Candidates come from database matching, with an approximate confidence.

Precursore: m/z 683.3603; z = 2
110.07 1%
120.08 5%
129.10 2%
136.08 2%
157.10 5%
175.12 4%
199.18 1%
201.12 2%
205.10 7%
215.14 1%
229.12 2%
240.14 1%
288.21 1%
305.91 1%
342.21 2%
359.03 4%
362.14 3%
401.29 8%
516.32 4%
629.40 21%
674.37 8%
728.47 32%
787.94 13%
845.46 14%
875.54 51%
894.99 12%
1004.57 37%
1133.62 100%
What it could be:
1. TMEEFVIDLLR [99%]
Modified residues: none | Precursor mass error: +3.7 ppm | Intensity explained: 81% | Bond coverage: 9 of 10 | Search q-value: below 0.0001 | Measured neutral mass: 1364.706 Da | Residues the ladder does not order: T1-M2
What each peak is: 120.08 is immonium F | 175.12 is y(1) | 201.12 is internal ID-CO | 205.10 is a(2) | 229.12 is internal ID | 288.21 is y(2) | 342.21 is internal IDL | 362.14 is b(3) | 401.29 is y(3) | 516.32 is y(4) | 629.40 is y(5) | 728.47 is y(6) | 875.54 is y(7) | 1004.57 is y(8) | 1133.62 is y(9)

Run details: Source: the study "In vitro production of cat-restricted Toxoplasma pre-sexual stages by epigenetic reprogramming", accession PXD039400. Organisms in this study: Homo sapiens and Toxoplasma gondii RH. Recorded for this sample: strain: RH AP2XII-1 mAID / AP2XI-2 mAID; material: infected human foreskin fibroblast cells; genotype: AP2XII-1 and AP2XI-2 conditional double knockdown (auxin-inducible degron); treatment: indole-3-acetic acid (AP2 depletion); time: 48 h; medium: DMEM with 10% fetal bovine serum. Digest: trypsin. Analysis was carried out on Q Exactive HF.